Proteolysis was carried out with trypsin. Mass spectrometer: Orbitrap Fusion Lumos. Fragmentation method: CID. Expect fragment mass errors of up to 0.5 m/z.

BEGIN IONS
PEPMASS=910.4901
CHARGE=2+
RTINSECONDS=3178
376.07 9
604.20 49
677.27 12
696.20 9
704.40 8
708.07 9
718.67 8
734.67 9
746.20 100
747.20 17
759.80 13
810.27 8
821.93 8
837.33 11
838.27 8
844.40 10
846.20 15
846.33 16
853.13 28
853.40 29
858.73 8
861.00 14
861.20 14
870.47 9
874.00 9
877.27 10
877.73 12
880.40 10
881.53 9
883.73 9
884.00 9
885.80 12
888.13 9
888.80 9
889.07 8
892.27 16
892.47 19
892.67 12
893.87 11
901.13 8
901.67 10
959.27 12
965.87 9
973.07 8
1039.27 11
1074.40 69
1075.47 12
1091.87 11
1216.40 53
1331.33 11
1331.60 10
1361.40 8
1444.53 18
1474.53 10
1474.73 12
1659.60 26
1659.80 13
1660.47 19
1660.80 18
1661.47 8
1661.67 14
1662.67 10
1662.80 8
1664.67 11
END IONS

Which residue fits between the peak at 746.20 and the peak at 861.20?
They sit 115.00 apart, and that matches aspartate (D) (residue mass 115.03).

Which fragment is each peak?
- 746.20: y(7)
- 861.20: y(8)
- 1216.40: y(10)
- 1331.33: y(11)
- 1444.53: y(12)
- 376.07: b(1)
- 604.20: b(3)
- 846.33: b(4)
- 959.27: b(5)
- 1074.40: b(6)
- 1361.40: b(9)
- 1474.73: b(10)
- 747.20: y(7) isotope
- 1075.47: b(6) isotope

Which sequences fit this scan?
(tmtpro)-ALDK(glut)LDGTEINGR (prob. 90%)

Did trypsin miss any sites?
None were missed.

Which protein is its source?
Serine/arginine-rich splicing factor 6 (SRSF6, Q13247), residues 162 to 174.

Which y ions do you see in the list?
y7, y8, y10, y11 and y12.